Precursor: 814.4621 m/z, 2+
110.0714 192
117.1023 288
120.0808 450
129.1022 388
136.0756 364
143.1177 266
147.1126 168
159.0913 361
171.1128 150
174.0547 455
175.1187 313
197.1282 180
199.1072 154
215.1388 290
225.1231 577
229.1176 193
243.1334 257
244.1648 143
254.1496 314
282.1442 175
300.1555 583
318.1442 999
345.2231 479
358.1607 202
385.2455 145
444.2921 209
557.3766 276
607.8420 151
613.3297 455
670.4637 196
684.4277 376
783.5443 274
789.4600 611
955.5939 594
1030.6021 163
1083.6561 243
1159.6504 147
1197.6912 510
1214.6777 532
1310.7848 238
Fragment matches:
175.1187 y1
345.2231 y3
444.2921 y4
557.3766 y5
670.4637 y6
783.5443 y7
955.5939 y9
1083.6561 y10
1197.6912 y11
1310.7848 y12
318.1442 b2
159.0913 immonium W
Best hit: VW[+31.9898]INQGDIILVGLR
Conf.: 90%
Alternative assignments: none
Formula: C74H122N20O21 | Mass error: +0.2 ppm | Explained intensity: 36% | Protein match: Eukaryotic translation initiation factor 4C (eIF1A, Q9VEA1) | Neutral mass: 1626.910 Da

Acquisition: The sample material stems from Drosophila melanogaster. Enzymatic digestion was performed using trypsin. Instrument = Q Exactive; fragmentation = HCD.